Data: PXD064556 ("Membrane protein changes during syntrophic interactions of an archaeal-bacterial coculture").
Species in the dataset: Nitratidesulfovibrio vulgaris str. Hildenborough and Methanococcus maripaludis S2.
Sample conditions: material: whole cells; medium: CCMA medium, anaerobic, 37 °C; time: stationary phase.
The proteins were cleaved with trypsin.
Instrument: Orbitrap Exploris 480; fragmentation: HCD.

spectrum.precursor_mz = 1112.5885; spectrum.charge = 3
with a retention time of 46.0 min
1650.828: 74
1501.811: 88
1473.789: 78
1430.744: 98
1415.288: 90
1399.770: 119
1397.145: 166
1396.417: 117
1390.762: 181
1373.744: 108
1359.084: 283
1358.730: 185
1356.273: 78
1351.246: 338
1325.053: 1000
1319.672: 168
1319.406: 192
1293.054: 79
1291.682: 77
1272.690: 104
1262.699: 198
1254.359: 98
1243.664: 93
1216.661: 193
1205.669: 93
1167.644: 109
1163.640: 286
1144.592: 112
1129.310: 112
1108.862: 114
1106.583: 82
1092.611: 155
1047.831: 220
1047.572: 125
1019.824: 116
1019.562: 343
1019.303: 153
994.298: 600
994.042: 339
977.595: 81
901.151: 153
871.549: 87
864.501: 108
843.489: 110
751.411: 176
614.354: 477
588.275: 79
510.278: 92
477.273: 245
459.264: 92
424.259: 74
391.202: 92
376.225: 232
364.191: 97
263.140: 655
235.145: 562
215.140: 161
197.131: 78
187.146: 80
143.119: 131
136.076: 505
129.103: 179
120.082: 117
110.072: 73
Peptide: GIYGFSGETNIGHVFAPVVQVADILHPQLEK [fairly high]
Elemental formula: C154H235N39O44
Precursor mass error: +2.6 ppm
Protein: Tryptophan--tRNA ligase (trpS, Q6LWW2)
Location: 167-197
Organism: Methanococcus maripaludis
Neutral mass: 3334.744 Da
Stretches of unproven order: G1-Y3, S6-A16, P17-V19, P27-K31
Interpreted peaks:
ion	m/z
y5	614.35
y6	751.41
y7	864.50
y8	977.60
y9	1092.61
y10	1163.64
y11	1262.70
y12	1390.76
y15(2+)	843.49
y26(2+)	1399.77
y28(2+)	1501.81
b4	391.20
b16	1650.83
y1-H2O	129.10
y12-NH3	1373.74
a2	143.12
prec-H2O(3+)	1106.58
int PVVQ	424.26
imm H	110.07
imm F	120.08
imm Y	136.08